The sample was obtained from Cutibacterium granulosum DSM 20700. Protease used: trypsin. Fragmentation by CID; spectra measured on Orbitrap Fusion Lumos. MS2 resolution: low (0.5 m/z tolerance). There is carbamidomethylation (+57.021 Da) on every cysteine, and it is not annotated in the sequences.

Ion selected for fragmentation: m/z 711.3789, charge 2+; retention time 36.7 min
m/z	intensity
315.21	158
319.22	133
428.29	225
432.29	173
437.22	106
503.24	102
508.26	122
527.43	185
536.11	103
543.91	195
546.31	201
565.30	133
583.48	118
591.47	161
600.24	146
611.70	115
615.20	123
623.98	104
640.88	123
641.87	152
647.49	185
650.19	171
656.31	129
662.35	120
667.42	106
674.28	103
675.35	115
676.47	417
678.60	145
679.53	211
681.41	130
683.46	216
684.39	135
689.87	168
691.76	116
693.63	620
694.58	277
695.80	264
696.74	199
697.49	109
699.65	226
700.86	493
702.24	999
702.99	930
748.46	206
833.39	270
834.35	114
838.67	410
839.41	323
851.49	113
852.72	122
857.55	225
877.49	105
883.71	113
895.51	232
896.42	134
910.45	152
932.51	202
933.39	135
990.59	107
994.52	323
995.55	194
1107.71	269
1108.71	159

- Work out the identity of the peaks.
  319.22 → y3
432.29 → y4
546.31 → y5
647.49 → y6
748.46 → y7
895.51 → y8
994.52 → y9
1107.71 → y10
315.21 → b3
428.29 → b4
527.43 → b5
990.59 → b9
877.49 → y8-H2O
656.31 → b6-H2O
702.24 → parent-H2O^2
896.42 → y8 iso1
995.55 → y9 iso1
1108.71 → y10 iso1

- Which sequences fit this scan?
  1. NTVIVM[Oxidation]TTNLGSR: almost certain, 99%